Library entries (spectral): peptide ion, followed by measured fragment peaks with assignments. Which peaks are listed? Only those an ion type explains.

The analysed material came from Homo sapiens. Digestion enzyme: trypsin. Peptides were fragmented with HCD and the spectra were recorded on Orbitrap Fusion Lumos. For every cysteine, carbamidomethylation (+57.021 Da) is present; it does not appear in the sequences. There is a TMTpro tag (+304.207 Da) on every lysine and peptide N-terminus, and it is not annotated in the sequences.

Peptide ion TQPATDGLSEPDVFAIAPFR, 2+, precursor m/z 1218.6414
1518.795 → 394 <y14>
1349.689 → 203 <y12 M+1>
1348.688 → 148 <y12>
1304.665 → 201 <b10>
1210.136 → 181 <p-NH3^2+>
1132.613 → 646 <y10>
1088.596 → 109 <b8>
920.534 → 736 <y8>
918.485 → 271 <b6>
821.468 → 98 <y7>
803.458 → 127 <b5>
702.410 → 168 <b4>
603.358 → 78 <y5>
534.320 → 999 <b2>
530.261 → 103 <int. PDVFA>
516.310 → 249 <b2-H2O>
506.325 → 190 <a2>
490.274 → 129 <y4>
419.239 → 202 <y3>
406.262 → 730 <b1>
402.213 → 142 <y3-NH3>
378.266 → 83 <a1>
305.214 → 161 <cleaved tag>
175.119 → 145 <y1>
Estimated probability: 0.99